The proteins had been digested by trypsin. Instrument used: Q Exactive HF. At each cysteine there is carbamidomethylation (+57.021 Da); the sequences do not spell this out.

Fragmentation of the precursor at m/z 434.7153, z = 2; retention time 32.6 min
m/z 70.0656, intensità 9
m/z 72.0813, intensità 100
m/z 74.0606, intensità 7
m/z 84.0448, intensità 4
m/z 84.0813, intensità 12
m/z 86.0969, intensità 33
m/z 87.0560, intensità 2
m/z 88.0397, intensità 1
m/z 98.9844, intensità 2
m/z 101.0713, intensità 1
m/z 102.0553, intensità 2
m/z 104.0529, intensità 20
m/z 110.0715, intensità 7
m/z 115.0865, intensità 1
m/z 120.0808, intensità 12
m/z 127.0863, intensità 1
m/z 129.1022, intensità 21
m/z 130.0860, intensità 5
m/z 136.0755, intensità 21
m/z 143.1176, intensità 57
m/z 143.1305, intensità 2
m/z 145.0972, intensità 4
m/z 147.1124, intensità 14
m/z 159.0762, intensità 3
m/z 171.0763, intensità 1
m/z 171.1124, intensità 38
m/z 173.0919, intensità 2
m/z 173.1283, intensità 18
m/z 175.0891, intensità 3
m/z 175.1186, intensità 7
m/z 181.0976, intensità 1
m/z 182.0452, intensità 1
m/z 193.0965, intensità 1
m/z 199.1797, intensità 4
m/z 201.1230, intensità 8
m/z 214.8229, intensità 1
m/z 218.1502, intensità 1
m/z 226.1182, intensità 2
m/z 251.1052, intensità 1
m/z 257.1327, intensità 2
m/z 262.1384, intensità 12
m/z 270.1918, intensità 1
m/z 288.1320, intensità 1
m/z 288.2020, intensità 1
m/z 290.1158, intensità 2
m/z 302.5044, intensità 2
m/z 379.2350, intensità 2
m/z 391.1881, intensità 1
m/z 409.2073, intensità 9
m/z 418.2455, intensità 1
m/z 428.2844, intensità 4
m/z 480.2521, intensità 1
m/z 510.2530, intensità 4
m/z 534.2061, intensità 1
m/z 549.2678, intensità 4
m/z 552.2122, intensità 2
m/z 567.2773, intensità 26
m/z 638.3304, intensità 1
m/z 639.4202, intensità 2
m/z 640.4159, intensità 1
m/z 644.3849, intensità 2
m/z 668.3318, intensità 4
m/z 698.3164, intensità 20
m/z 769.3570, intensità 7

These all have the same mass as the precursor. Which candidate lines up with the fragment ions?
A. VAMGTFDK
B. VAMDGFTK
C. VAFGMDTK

A
Tally of matched b and y ions: 8 for A, 5 for B and 4 for C.

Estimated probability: 99%
Explained peaks:
72.0813 imm(V)
143.1176 a2+
171.1124 b2+
567.2773 y5+
129.1022 y1-H2O+
698.3164 y6+
104.0529 imm(M)
147.1124 y1+
120.0808 imm(F)
262.1384 y2+
84.0813 imm(K-NH3)
409.2073 y3+
74.0606 imm(T)
769.3570 y7+
130.0860 y1-NH3+
510.2530 y4+
549.2678 y5-H2O+
159.0762 internal-GT
290.1158 internal-MGT
88.0397 imm(D)